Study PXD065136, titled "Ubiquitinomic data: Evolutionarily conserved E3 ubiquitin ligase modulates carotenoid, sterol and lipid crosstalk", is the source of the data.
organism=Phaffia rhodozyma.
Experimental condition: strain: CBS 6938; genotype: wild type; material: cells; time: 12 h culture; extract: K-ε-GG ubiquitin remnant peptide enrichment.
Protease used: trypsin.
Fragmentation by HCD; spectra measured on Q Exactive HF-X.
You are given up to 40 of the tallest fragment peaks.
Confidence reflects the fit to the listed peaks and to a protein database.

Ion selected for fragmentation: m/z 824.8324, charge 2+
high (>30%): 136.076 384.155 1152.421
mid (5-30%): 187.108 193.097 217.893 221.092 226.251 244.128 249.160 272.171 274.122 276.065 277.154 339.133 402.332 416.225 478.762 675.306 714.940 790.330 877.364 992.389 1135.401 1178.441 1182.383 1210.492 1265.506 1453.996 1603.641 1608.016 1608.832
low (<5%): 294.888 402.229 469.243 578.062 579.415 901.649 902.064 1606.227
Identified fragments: Y immonium at 136.076, a2 at 193.097, b2 at 221.092, YI-CO internal at 249.160, y2 at 272.171, IC(cam) internal at 274.122, C(cam)D internal at 276.065, YI internal at 277.154, b3 at 384.155, y4 at 416.225, y7 at 675.306, y8 at 790.330, y9 at 877.364, y10 at 992.389, y11-NH3 at 1135.401, y11 at 1152.421, y12 at 1265.506
Likeliest peptide: GYYIC(cam)DSDGSDGSPR, secure
Error: +1.9 ppm; Explained intensity: 77%; Neutral mass: 1647.650 Da